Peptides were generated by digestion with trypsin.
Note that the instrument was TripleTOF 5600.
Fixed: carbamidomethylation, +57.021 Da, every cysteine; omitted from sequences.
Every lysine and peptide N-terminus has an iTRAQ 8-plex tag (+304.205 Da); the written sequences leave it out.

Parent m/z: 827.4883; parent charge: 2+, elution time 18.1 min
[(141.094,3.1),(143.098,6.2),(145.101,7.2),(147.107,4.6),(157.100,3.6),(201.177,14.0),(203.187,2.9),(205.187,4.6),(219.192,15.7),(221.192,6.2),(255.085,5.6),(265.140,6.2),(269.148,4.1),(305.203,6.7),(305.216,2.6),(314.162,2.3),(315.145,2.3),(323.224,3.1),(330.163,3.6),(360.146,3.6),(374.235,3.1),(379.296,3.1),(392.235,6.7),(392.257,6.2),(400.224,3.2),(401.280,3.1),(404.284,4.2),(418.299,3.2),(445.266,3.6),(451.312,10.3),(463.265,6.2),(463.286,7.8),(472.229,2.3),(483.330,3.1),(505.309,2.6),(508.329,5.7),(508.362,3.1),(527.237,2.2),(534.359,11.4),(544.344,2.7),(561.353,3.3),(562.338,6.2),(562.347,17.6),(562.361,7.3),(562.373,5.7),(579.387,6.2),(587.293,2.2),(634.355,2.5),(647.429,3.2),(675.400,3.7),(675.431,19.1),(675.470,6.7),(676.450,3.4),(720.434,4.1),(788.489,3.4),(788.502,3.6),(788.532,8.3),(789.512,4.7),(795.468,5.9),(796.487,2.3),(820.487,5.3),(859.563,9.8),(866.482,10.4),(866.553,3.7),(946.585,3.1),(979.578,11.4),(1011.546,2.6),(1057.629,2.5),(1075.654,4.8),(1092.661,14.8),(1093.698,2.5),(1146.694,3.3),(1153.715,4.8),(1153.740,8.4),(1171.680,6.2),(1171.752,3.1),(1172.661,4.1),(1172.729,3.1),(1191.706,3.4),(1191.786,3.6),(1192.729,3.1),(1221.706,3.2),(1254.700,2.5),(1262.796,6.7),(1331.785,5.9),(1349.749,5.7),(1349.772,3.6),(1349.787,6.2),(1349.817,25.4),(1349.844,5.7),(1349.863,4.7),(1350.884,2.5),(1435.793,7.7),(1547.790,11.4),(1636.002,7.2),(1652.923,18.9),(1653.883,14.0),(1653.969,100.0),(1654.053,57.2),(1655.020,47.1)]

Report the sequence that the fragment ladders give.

Precursor neutral mass is 1652.962 Da (m/z 827.4883, charge state 2+).

From the C-terminus, the y series, with water plus one proton (19.018) as its origin:
y1 451.312: +432.294 = K(+304.21)
y2 508.329: +57.017 = G
y? 866.482: +358.153 = residues not identified by this step
y? 979.578: +113.096 = L/I
y? 1092.661: +113.083 = L/I
Taking the last y ion from MH+ leaves 561.31 = perhaps A + W, or C(+57.02) + P, or E + Q, after taking off the terminal +304.21 (order unknown)

b ladder, starting at 1.007 for a proton, read from the N-terminus:
b2 463.286: +462.279 = perhaps A + S, or G + T, after taking off the terminal +304.21 (order unknown)
b3 562.347: +99.061 = V
b4 675.431: +113.084 = L/I
b5 788.532: +113.101 = L/I
b6 859.563: +71.031 = A
b7 946.585: +87.022 = S

The complement of y 508.329 lies 200.06 from b 946.585: perhaps A + E (order unknown)

Putting the steps together: [gap 462.279]VLLAS[gap 200.06]GK. This is not a full sequence. I and L are not distinguished.

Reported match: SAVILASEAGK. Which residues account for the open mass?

- (+304.21)-SA: calculated 462.275, observed 462.279
- EA: calculated 200.080, observed 200.06
Peptide mass: 1652.992 Da (calculated).

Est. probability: 0.99
Annotated peaks: 445.266 = b2-H2O, 451.312 = y1, 463.286 = b2, 508.329 = y2, 534.359 = a3, 544.344 = b3-H2O, 562.347 = b3, 579.387 = y3, 675.431 = b4, 788.532 = b5, 859.563 = b6, 866.482 = y6, 946.585 = b7, 979.578 = y7, 1057.629 = b8-H2O, 1092.661 = y8, 1191.706 = y9